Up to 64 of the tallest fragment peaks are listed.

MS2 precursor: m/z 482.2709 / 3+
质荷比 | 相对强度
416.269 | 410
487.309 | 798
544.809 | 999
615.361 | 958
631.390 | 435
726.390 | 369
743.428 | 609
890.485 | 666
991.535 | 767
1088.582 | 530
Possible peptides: {"AVSVPTFQQAIQR": "99%"}
PTMs: none
Formula: C64H105N19O19
Theoretical neutral mass: 1443.7834 Da
Precursor error: +5.2 ppm
Explained intensity: 66%
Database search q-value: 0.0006
Precursor neutral mass: 1443.791 Da
Annotation:
y3 416.269
y5 615.361
y6-NH3 726.390
y6 743.428
y7 890.485
y8 991.535
y9 1088.582

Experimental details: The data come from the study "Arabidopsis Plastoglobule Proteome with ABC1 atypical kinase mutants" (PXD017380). Material from Arabidopsis thaliana was analysed. Sample conditions: strain: Col-0; time: 2.5 weeks growth; medium: soil, 16 hour photoperiod. Peptides were generated by digestion with trypsin. Instrument = Q Exactive.